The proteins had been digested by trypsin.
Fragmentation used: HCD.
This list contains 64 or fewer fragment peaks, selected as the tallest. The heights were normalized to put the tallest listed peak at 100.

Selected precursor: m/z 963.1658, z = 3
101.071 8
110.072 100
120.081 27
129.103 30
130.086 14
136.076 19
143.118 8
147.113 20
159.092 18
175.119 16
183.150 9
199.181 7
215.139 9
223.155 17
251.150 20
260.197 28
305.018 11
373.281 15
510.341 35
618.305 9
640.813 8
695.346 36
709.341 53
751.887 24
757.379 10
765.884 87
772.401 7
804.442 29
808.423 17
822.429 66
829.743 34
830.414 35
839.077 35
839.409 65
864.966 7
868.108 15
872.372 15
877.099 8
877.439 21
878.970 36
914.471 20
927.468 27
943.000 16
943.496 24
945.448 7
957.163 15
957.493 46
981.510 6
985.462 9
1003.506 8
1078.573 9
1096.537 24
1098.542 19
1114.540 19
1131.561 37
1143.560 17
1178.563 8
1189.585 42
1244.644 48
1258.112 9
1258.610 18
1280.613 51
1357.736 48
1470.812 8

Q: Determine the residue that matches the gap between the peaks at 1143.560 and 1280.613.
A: They sit 137.053 apart, and that matches histidine (H) (residue mass 137.059).

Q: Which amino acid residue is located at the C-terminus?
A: Lysine, i.e. K.

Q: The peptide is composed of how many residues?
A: It has 23 residues.

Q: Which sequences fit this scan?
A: WSTIDRWPTHHLLIQC(+57.02)FADHILK
P(correct): 99%

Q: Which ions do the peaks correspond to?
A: 147.113 = y1 +K, 260.197 = y2 +L, 373.281 = y3 +I, 510.341 = y4 +H, 1003.506 = y8, 1131.561 = y9 +Q, 1244.644 = y10 +I, 1357.736 = y11 +L, 1470.812 = y12 +L, 804.442 = y13(2+) +H, 945.448 = b7, 1143.560 = b9 +PT, 1280.613 = b10 +H, 640.813 = b10(2+), 709.341 = b11(2+) +H, 765.884 = b12(2+) +L, 822.429 = b13(2+) +L, 878.970 = b14(2+) +I, 943.000 = b15(2+) +Q, 1096.537 = b17(2+) +C(+57.02)F, 1189.585 = b19(2+) +AD, 1258.112 = b20(2+) +H, 129.103 = y1-H2O, 130.086 = y1-NH3, 1114.540 = y9-NH3, 757.379 = b12-NH3(2+), 957.163 = parent-H2O(3+), 957.493 = parent-NH3(3+), 215.139 = internal-TI, 223.155 = internal-HL-CO, 251.150 = internal-HL, 101.071 = imm(Q), 110.072 = imm(H), 120.081 = imm(F), 159.092 = imm(W), 943.496 = b15(2+) 13C, 1258.610 = b20(2+) 13C

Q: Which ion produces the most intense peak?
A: The m/z 110.072 peak is imm(H), meaning the immonium ion of histidine.

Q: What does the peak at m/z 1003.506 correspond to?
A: m/z: 1003.506 | Ion: y8 | Description: the last 8 residues (CFADHILK), charge 1+

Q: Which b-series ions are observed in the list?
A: b7, b9, b10, b11, b12, b13, b14, b15, b17, b19 and b20.